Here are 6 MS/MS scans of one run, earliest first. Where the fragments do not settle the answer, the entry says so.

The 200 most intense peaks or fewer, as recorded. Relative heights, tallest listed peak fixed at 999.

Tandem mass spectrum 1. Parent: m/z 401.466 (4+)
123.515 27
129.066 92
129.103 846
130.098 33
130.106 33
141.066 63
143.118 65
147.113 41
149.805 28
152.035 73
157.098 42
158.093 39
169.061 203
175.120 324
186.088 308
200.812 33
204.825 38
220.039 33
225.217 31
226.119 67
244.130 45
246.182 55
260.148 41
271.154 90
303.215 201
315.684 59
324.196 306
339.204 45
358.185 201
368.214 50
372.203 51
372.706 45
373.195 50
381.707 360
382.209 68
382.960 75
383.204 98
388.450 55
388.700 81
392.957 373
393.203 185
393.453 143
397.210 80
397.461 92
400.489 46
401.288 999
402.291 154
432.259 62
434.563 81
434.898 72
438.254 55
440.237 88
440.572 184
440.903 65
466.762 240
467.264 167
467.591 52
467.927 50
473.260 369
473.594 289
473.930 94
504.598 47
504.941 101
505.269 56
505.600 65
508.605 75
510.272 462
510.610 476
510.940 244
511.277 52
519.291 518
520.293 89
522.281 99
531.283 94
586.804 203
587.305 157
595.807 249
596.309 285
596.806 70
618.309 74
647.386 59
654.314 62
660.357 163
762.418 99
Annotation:
- 175.120: y1
- 303.215: y2
- 432.259: y3
- 519.291: y4
- 260.148: y4²⁺
- 647.386: y5
- 324.196: y5²⁺
- 762.418: y6
- 381.707: y6²⁺
- 438.254: y7²⁺
- 466.762: y8²⁺
- 531.283: y9²⁺
- 595.807: y10²⁺
- 440.237: y11³⁺
- 473.260: y12³⁺
- 186.088: b2
- 315.684: y5-NH3²⁺
- 373.195: y6-NH3²⁺
- 522.281: y9-H2O²⁺
- 586.804: y10-H2O²⁺
- 169.061: b2-NH3
- 654.314: b6-NH3
- 158.093: a2
- 397.210: precursor-NH3⁴⁺
- 244.130: internal N(deam)K
- 382.209: y6²⁺+i
- 397.461: precursor-NH3⁴⁺+i
- 467.264: y8²⁺+i
- 473.594: y12³⁺+i
- 473.930: y12³⁺+2i
- 520.293: y4+i
- 587.305: y10-H2O²⁺+i
- 596.309: y10²⁺+i
- 596.806: y10²⁺+2i
First choice: GQVKEEGIN(deam)KSEKR, high
Modified residues: deamidation on N9 | Molecular formula: C66H115N21O25 | Species: Homo sapiens

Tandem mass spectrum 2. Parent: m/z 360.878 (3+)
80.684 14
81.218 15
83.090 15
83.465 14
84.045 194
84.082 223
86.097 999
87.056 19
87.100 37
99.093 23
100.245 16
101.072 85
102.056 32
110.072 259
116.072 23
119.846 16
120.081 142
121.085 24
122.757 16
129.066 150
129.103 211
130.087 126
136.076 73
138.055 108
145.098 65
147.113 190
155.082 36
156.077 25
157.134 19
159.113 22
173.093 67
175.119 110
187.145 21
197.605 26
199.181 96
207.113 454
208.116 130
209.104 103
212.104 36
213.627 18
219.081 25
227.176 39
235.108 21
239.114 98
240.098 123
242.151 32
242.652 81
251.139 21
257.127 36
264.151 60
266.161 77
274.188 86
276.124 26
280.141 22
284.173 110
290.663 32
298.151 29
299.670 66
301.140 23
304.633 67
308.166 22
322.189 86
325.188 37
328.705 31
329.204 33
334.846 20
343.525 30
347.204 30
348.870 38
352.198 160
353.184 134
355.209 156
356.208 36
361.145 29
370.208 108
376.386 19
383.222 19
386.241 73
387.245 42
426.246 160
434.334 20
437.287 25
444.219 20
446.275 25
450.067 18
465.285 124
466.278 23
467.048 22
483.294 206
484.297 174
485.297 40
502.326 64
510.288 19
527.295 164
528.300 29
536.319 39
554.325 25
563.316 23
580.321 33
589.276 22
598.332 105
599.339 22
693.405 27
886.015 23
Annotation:
- 147.113: y1
- 284.173: y2
- 355.209: y3
- 426.246: y4
- 213.627: y4²⁺
- 527.295: y5
- 264.151: y5²⁺
- 598.332: y6
- 299.670: y6²⁺
- 257.127: b2
- 370.208: b3
- 483.294: b4
- 129.103: y1-H2O
- 130.087: y1-NH3
- 266.161: y2-H2O
- 580.321: y6-H2O
- 290.663: y6-H2O²⁺
- 693.405: y7-H2O
- 347.204: y7-H2O²⁺
- 239.114: b2-H2O
- 240.098: b2-NH3
- 352.198: b3-H2O
- 353.184: b3-NH3
- 465.285: b4-H2O
- 536.319: b5-H2O
- 101.072: a1
- 145.098: internal AT-CO
- 155.082: internal AT-H2O
- 173.093: internal AT
- 199.181: internal LL-CO
- 209.104: internal AH
- 227.176: internal LL
- 242.151: internal QL
- 280.141: internal AAH
- 84.045: Q-NH3 immonium
- 84.082: K-NH3 immonium
- 86.097: L/I immonium
- 110.072: H immonium
- 87.100: L/I immonium+i
- 528.300: y5+i
- 599.339: y6+i
First choice: QQLLATAAHK, high
Modified residues: none | Molecular formula: C47H81N15O14 | Species: Homo sapiens

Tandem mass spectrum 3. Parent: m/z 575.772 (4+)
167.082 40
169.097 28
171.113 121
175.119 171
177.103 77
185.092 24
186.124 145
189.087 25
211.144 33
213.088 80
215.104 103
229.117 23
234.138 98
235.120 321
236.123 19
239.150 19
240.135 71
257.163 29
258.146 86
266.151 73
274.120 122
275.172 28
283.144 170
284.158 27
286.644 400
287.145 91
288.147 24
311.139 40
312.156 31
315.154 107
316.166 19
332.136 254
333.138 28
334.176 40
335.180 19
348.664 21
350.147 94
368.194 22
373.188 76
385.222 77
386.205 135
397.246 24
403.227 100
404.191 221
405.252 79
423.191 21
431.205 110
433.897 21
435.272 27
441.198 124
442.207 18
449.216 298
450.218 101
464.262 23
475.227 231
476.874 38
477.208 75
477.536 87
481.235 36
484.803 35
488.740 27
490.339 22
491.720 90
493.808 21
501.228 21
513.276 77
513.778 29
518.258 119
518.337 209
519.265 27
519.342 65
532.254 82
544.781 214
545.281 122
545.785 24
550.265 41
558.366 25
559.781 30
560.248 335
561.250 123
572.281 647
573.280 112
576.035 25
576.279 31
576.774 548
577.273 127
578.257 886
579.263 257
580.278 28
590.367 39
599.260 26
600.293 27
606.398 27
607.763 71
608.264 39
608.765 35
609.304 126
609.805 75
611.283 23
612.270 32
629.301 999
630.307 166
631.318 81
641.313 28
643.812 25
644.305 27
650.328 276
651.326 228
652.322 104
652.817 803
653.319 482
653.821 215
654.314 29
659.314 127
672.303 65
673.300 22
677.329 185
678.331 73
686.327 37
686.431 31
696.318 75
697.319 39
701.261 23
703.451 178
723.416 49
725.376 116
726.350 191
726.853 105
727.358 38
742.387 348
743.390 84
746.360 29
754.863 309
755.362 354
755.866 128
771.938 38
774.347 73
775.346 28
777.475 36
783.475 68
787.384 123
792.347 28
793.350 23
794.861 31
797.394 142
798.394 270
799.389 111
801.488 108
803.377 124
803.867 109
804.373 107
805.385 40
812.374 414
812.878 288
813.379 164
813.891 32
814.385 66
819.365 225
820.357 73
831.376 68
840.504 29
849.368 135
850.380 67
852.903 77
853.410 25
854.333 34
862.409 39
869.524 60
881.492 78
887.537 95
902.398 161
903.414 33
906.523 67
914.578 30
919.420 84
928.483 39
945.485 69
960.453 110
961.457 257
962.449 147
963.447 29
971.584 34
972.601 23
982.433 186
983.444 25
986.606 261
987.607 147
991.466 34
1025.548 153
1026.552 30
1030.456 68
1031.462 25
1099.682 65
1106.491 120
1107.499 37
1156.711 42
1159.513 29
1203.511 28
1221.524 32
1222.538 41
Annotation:
- 275.172: y2
- 403.227: y3
- 518.258: y4
- 819.365: y6
- 544.781: y8²⁺
- 609.304: y9²⁺
- 652.817: y10²⁺
- 726.350: y11²⁺
- 754.863: y12²⁺
- 812.374: y13²⁺
- 235.120: b2
- 350.147: b3
- 449.216: b4
- 578.257: b5
- 677.329: b6
- 792.347: b7
- 849.368: b8
- 257.163: y2-H2O
- 258.146: y2-NH3
- 385.222: y3-H2O
- 386.205: y3-NH3
- 501.228: y4-NH3
- 600.293: y9-H2O²⁺
- 643.812: y10-H2O²⁺
- 644.305: y10-NH3²⁺
- 746.360: y12-NH3²⁺
- 803.377: y13-H2O²⁺
- 803.867: y13-NH3²⁺
- 852.903: y14-H2O²⁺
- 332.136: b3-H2O
- 431.205: b4-H2O
- 560.248: b5-H2O
- 659.314: b6-H2O
- 774.347: b7-H2O
- 831.376: b8-H2O
- 550.265: a5
- 312.156: internal PDV
- 441.198: internal PDVE
- 236.123: b2+i
- 333.138: b3-H2O+i
- 450.218: b4+i
- 519.265: y4+i
- 545.281: y8²⁺+i
- 545.785: y8²⁺+2i
- 561.250: b5-H2O+i
- 579.263: b5+i
- 609.805: y9²⁺+i
- 653.319: y10²⁺+i
- 653.821: y10²⁺+2i
- 678.331: b6+i
- 726.853: y11²⁺+i
- 727.358: y11²⁺+2i
- 755.362: y12²⁺+i
- 755.866: y12²⁺+2i
- 775.346: b7-H2O+i
- 793.350: b7+i
- 804.373: y13-NH3²⁺+i
- 812.878: y13²⁺+i
- 813.379: y13²⁺+2i
- 853.410: y14-H2O²⁺+i
First choice: HPDVEVDGFSELRWDDQQK, high
Modified residues: none | Molecular formula: C100H146N28O35 | Species: Homo sapiens

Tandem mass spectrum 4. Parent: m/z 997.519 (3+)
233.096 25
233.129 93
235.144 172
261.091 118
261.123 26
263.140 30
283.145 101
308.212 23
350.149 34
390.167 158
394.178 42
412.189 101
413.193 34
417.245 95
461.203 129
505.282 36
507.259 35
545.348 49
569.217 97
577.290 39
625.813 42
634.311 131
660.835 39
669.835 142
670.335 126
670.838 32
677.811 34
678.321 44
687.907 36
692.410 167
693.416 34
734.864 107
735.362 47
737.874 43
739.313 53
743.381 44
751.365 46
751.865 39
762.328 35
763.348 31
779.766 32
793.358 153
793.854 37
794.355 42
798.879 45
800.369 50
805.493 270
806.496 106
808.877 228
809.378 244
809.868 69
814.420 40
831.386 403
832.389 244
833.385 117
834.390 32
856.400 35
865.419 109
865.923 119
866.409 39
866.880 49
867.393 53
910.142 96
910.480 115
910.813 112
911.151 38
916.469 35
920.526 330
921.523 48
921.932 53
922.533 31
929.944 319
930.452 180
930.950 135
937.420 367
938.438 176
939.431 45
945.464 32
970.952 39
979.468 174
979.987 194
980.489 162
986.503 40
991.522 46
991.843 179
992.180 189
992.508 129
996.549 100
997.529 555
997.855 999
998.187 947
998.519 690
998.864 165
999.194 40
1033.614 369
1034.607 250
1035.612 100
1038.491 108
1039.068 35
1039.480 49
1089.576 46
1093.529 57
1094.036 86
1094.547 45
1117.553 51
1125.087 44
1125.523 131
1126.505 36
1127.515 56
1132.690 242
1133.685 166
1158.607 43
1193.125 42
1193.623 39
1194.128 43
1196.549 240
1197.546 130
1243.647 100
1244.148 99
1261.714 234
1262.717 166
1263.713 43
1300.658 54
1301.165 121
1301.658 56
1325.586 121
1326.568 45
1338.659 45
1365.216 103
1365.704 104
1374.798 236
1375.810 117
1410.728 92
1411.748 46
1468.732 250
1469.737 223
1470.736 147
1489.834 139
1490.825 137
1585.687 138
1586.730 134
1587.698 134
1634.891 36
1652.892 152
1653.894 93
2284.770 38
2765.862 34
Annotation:
- 417.245: y3
- 545.348: y4
- 692.410: y5
- 805.493: y6
- 920.526: y7
- 1033.614: y8
- 1132.690: y9
- 1261.714: y10
- 1374.798: y11
- 687.907: y11²⁺
- 1489.834: y12
- 1652.892: y13
- 1193.125: y20²⁺
- 1243.647: y21²⁺
- 1300.658: y22²⁺
- 910.142: y23³⁺
- 263.140: b2
- 505.282: b4
- 743.381: b6
- 814.420: b7
- 577.290: b10²⁺
- 634.311: b11²⁺
- 1338.659: b12
- 669.835: b12²⁺
- 751.365: b13²⁺
- 808.877: b14²⁺
- 865.419: b15²⁺
- 929.944: b16²⁺
- 979.468: b17²⁺
- 1093.529: b19²⁺
- 1634.891: y13-H2O
- 660.835: b12-H2O²⁺
- 800.369: b14-NH3²⁺
- 856.400: b15-H2O²⁺
- 970.952: b17-NH3²⁺
- 235.144: a2
- 991.522: precursor-H2O³⁺
- 991.843: precursor-NH3³⁺
- 670.335: b12²⁺+i
- 670.838: b12²⁺+2i
- 693.416: y5+i
- 751.865: b13²⁺+i
- 806.496: y6+i
- 809.378: b14²⁺+i
- 865.923: b15²⁺+i
- 910.480: y23³⁺+i
- 910.813: y23³⁺+2i
- 911.151: y23³⁺+3i
- 921.523: y7+i
- 922.533: y7+2i
- 930.452: b16²⁺+i
- 930.950: b16²⁺+2i
- 992.180: precursor-NH3³⁺+i
- 992.508: precursor-NH3³⁺+2i
- 1094.036: b19²⁺+i
- 1094.547: b19²⁺+2i
- 1133.685: y9+i
- 1193.623: y20²⁺+i
- 1194.128: y20²⁺+2i
- 1244.148: y21²⁺+i
- 1262.717: y10+i
- 1263.713: y10+2i
- 1301.165: y22²⁺+i
- 1301.658: y22²⁺+2i
- 1375.810: y11+i
- 1653.894: y13+i
First choice: YVKNTHATTHNAYDLEVIDIFKIER, high
Modified residues: none | Molecular formula: C135H208N36O41 | Species: Homo sapiens

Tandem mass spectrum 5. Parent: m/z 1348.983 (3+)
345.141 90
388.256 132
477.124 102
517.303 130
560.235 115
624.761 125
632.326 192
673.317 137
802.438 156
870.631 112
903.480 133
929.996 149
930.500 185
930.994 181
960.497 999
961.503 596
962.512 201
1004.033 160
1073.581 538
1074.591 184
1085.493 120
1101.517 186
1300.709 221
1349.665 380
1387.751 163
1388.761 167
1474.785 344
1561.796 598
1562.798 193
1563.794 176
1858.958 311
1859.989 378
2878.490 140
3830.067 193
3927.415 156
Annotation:
- 388.256: y3
- 517.303: y4
- 632.326: y5
- 802.438: y7
- 903.480: y8
- 960.497: y9
- 1073.581: y10
- 1300.709: y13
- 1387.751: y14
- 1474.785: y15
- 1561.796: y16
- 1858.958: y19
- 929.996: y19²⁺
- 345.141: b3
- 560.235: b5
- 673.317: b6
- 1101.517: b10
- 930.500: y19²⁺+i
- 930.994: y19²⁺+2i
- 961.503: y9+i
- 962.512: y9+2i
- 1074.591: y10+i
- 1388.761: y14+i
- 1562.798: y16+i
- 1563.794: y16+2i
First choice: TNESQISNNINM(ox)QSYSVEMPTVSSSGGIIGTGIDELQK, low; alternatively TNESQISNNINMQSYSVEM(ox)PTVSSSGGIIGTGIDELQK, low
Positional isomers that this scan does not fully resolve.
Species: Homo sapiens

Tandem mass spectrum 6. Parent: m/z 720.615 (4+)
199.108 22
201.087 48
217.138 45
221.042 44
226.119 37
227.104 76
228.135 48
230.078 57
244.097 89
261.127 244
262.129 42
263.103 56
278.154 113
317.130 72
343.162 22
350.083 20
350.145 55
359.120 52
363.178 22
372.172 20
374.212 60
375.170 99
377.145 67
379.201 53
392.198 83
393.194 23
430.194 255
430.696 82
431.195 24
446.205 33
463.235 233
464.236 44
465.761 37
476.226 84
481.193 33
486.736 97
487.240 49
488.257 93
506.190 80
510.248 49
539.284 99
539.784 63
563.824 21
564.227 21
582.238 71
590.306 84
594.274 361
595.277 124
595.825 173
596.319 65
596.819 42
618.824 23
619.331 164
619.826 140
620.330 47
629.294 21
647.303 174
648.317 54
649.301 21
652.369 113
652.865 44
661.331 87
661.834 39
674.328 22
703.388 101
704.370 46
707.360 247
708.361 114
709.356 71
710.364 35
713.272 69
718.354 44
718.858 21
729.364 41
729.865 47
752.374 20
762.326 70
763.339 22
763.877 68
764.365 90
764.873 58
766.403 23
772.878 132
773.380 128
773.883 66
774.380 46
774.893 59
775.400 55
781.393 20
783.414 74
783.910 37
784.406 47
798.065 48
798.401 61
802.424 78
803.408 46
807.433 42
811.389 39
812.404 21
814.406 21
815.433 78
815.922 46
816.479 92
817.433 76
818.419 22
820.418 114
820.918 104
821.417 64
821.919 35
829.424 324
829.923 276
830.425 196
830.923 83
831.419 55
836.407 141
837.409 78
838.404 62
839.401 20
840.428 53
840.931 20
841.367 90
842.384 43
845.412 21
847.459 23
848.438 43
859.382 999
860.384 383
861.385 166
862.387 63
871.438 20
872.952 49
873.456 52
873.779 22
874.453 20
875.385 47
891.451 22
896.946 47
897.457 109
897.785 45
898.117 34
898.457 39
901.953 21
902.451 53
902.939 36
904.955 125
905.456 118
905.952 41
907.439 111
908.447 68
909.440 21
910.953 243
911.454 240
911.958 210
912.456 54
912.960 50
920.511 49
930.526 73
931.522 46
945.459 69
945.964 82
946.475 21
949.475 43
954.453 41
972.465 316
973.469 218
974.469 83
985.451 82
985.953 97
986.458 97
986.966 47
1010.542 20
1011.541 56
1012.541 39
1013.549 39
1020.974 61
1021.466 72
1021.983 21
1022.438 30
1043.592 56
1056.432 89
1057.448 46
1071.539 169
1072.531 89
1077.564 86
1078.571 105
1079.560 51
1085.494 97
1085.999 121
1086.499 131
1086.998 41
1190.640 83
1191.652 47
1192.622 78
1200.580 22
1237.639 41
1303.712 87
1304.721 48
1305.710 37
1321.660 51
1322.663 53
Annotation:
- 278.154: y2
- 379.201: y3
- 510.248: y4
- 647.303: y5
- 762.326: y6
- 859.382: y7
- 430.194: y7²⁺
- 972.465: y8
- 486.736: y8²⁺
- 1071.539: y9
- 1200.580: y10
- 845.412: y14²⁺
- 901.953: y15²⁺
- 798.065: y20³⁺
- 873.779: y22³⁺
- 261.127: b2
- 374.212: b3
- 488.257: b4
- 1077.564: b9
- 539.284: b9²⁺
- 1190.640: b10
- 595.825: b10²⁺
- 1303.712: b11
- 652.369: b11²⁺
- 783.414: b13²⁺
- 840.428: b14²⁺
- 904.955: b15²⁺
- 629.294: y5-H2O
- 841.367: y7-H2O
- 954.453: y8-H2O
- 649.301: y11-NH3²⁺
- 836.407: y14-H2O²⁺
- 1013.549: b9-CH4SO
- 343.162: internal NEV
- 350.145: internal PDH
- 359.120: internal DNE
- 363.178: internal PQH
- 375.170: internal M(ox)LN
- 377.145: internal FDN
- 463.235: internal LPDH
- 506.190: internal FDNE
- 582.238: internal PDHMT
- 590.306: internal PQHVQ
- 703.388: internal PQHVQL
- 713.272: internal PDHMTM
- 262.129: b2+i
- 430.696: y7²⁺+i
- 431.195: y7²⁺+2i
- 464.236: internal LPDH+i
- 487.240: y8²⁺+i
- 539.784: b9²⁺+i
- 652.865: b11²⁺+i
- 783.910: b13²⁺+i
- 784.406: b13²⁺+2i
- 798.401: y20³⁺+i
- 840.931: b14²⁺+i
- 860.384: y7+i
- 861.385: y7+2i
- 862.387: y7+3i
- 905.456: b15²⁺+i
- 905.952: b15²⁺+2i
- 973.469: y8+i
- 974.469: y8+2i
- 1078.571: b9+i
- 1191.652: b10+i
- 1304.721: b11+i
First choice: LM(ox)LNPQHVQLLFDNEVLPDHMTMK, high
Modified residues: oxidation on M2 | Molecular formula: C127H203N33O37S3 | Species: Homo sapiens

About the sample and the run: The sample analysed here came from Homo sapiens. Proteolysis: trypsin. MS2 fragmentation method: HCD.